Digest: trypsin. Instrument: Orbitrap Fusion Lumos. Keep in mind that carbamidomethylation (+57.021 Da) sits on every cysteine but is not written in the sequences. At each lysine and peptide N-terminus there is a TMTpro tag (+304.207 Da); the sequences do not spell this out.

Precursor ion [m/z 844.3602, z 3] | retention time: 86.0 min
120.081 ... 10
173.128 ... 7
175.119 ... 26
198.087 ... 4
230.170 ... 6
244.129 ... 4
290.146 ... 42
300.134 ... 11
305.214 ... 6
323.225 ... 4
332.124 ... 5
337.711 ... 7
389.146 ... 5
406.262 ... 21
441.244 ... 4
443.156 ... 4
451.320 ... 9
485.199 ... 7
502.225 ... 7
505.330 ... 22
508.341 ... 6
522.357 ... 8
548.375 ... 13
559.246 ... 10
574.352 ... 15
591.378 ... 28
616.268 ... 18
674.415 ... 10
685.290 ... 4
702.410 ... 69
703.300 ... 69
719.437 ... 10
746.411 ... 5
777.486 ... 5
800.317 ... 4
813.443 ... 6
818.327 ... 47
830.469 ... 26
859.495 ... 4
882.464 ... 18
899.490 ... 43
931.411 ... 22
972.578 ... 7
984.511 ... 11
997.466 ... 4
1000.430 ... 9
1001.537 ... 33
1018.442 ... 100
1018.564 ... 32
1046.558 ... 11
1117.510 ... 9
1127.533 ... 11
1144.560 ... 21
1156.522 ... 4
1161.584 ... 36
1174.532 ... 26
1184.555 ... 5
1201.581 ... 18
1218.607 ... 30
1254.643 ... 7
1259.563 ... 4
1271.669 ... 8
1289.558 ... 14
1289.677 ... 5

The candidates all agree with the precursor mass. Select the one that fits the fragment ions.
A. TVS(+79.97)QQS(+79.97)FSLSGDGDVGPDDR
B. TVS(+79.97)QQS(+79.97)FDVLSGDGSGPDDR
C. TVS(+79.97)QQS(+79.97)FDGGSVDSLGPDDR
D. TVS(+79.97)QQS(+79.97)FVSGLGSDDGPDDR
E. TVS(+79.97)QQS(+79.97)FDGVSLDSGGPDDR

Candidate E, TVS(+79.97)QQS(+79.97)FDGVSLDSGGPDDR.

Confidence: 0.99
Fragment assignments:
| m/z | ion |
|---|---|
| 1018.442 | y10 |
| 702.410 | b4-H3PO4 |
| 703.300 | y7 |
| 818.327 | y8 |
| 290.146 | y2 |
| 1174.532 | y12 |
| 175.119 | y1 |
| 830.469 | b5-H3PO4 |
| 505.330 | b2 |
| 931.411 | y9 |
| 406.262 | b1 |
| 616.268 | y6 |
| 574.352 | b3-H3PO4 |
| 1289.558 | y13 |
| 559.246 | y5 |
| 120.081 | immonium F |
| 1000.430 | y10-H2O |
| 1117.510 | y11 |
| 502.225 | y4 |
| 485.199 | y4-NH3 |
| 305.214 | intact tag |
| 997.466 | b6-H3PO4 |
| 1259.563 | b8-H3PO4 |
| 1156.522 | y12-H2O |
| 800.317 | y8-H2O |
| 685.290 | y7-H2O |
| 244.129 | int(GVS) |